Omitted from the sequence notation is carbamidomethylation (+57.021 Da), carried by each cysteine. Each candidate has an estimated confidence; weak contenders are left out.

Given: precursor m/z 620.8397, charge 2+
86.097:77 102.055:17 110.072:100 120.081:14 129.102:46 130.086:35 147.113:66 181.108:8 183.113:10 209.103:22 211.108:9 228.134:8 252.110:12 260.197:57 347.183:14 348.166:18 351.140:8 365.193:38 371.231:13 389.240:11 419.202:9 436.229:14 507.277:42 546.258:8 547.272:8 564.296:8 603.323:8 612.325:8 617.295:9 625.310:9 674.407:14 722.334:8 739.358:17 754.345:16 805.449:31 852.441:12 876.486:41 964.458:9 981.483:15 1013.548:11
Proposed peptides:
* LNHAMTALEIK (almost certain)
Modified residues: none
Formula: C54H93N15O16S
Calculated mass: 1239.6645 Da
Error: +0.2 ppm
Neutral mass: 1239.665 Da
Order not shown by the fragments: T6-A7
Peak assignments:
imm(L/I)	86.097
imm(E)	102.055
imm(H)	110.072
y1-18	129.102
y1-17	130.086
y1	147.113
internal HA-28	181.108
internal HA	209.103
b2-17	211.108
b2	228.134
internal NH	252.110
y2	260.197
b3-18	347.183
b3-17	348.166
b3	365.193
y3-18	371.231
y3	389.240
b4-17	419.202
b4	436.229
y9^2	507.277
y10^2	564.296
precursor-17^2	612.325
y6	674.407
b7-17	722.334
b7	739.358
y7	805.449
b8	852.441
y8	876.486
b9-17	964.458
b9	981.483
y9	1013.548

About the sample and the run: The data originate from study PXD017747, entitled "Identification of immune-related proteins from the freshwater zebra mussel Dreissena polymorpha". This sample is of Dreissena polymorpha origin. Digestion: trypsin. Measured on Q Exactive HF.